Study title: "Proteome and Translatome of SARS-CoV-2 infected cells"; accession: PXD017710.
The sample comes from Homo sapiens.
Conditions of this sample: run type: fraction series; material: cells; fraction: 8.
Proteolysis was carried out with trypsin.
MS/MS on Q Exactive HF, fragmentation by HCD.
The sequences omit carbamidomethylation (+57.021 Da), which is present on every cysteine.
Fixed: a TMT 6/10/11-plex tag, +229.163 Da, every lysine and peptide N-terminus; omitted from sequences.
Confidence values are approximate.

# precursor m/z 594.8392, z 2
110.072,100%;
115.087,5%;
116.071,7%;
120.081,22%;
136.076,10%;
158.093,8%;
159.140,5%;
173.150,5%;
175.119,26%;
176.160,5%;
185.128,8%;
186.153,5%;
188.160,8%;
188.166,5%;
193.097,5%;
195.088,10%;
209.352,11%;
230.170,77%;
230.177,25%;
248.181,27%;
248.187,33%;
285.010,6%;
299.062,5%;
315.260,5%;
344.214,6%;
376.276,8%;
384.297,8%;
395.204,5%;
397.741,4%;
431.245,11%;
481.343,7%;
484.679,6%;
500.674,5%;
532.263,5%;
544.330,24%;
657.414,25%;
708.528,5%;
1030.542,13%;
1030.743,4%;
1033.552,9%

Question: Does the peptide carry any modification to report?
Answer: No, none to report.

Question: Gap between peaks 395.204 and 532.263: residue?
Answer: Gap 137.059: histidine (H), residue mass 137.059.

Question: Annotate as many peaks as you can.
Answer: imm. H (110.072) | imm. Y (136.076) | y1-NH3 (158.093) | y1 (175.119) | intact tag (230.170) | b1 (344.214) | y3 (395.204) | b5++ (397.741) | b2 (431.245) | y4 (532.263) | b3 (544.330) | b4 (657.414)

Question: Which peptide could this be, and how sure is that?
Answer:
- NSLLHGYR | firm